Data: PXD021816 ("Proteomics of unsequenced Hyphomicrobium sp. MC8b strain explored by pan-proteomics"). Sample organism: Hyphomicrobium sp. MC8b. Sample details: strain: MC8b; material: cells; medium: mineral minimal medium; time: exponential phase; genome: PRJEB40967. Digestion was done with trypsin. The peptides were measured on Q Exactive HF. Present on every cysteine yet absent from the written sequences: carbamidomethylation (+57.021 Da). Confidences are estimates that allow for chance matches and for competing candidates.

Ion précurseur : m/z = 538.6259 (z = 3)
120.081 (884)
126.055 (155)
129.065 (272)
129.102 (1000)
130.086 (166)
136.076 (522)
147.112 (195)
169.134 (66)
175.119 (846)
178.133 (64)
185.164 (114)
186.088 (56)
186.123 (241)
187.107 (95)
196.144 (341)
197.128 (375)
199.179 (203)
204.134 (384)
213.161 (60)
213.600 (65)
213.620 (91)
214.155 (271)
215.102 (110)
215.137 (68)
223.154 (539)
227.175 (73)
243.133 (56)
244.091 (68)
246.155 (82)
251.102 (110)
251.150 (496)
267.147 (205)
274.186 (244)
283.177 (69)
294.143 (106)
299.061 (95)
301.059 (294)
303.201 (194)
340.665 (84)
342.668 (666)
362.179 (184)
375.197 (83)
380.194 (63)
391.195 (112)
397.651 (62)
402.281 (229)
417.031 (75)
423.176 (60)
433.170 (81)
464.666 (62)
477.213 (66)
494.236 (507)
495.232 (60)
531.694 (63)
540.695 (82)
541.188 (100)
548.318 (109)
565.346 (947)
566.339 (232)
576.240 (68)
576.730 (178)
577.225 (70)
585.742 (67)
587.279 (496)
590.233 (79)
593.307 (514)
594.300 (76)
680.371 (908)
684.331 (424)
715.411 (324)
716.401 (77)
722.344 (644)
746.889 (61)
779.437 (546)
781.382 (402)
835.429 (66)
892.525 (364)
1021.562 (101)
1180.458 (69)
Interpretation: HIENVELVDYKVR
Assignment confidence: 99%
Alternatives: n/a
PTMs: none
Formula: C72H116N20O22
Calculated monoisotopic mass: 1612.8573 Da
Precursor mass error: -0.9 ppm
Explained intensity: 46%
Precursor neutral mass: 1612.856 Da
Assigned peaks: 565.346 [y4], 680.371 [y5], 175.119 [y1], 722.344 [b6], 779.437 [y6], 223.154 [a2], 136.076 [Imm-Y], 593.307 [b5], 494.236 [b4], 251.150 [b2], 892.525 [y7], 274.186 [y2], 402.281 [y3], 362.179 [b3-H2O], 185.164 [internal LV-CO], 215.102 [internal VD], 548.318 [y4-NH3], 1021.562 [y8], 187.107 [internal VD-CO], 283.177 [y4 2+], 215.137 [internal IE-CO], 244.091 [internal EN], 477.213 [b4-NH3], 835.429 [b7], 380.194 [b3], 213.161 [internal LV], 243.133 [internal IE]